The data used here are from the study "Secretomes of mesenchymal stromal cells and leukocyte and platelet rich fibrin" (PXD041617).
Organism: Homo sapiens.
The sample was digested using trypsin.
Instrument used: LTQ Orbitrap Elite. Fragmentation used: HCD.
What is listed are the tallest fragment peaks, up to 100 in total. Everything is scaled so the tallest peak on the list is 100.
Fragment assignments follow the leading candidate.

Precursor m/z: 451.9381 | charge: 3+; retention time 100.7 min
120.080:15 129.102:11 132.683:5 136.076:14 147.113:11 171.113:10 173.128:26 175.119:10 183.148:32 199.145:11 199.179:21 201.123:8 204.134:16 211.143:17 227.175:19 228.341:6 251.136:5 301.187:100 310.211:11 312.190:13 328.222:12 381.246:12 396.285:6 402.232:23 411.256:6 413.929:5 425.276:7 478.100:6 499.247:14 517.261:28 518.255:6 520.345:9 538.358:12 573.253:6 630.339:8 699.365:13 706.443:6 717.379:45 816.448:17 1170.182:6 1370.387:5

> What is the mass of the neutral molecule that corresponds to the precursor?
1352.792 Da = 3 × (m/z − 1.00728).

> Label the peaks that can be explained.
y1 +K (147.113) | y2 +G (204.134) | y3 +P (301.187) | y4 +T (402.232) | y5 +D (517.261) | y6 +L (630.339) | y7 +S (717.379) | y8 +V (816.448) | b2 +IL (227.175) | b3 +T (328.222) | b4 +P (425.276) | b5 +L (538.358) | y1-H2O (129.102) | y5-H2O (499.247) | y7-H2O (699.365) | b3-H2O (310.211) | b5-H2O (520.345) | b7-H2O (706.443) | a2 (199.179) | internal SL-CO (173.128) | internal PL-CO (183.148) | internal SL (201.123) | internal PL (211.143) | internal LTP (312.190)

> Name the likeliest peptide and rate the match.
1) ILTPLVSLDTPGK | 99%

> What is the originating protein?
Glyoxalase domain-containing protein 4 (GLOD4, Q9HC38), residues 240 to 252.

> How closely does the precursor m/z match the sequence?
The mass error is +0.7 ppm, as the calculated m/z is 451.9378.

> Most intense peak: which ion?
At m/z 301.187: y3, corresponding to the last 3 residues (PGK), charge 1+.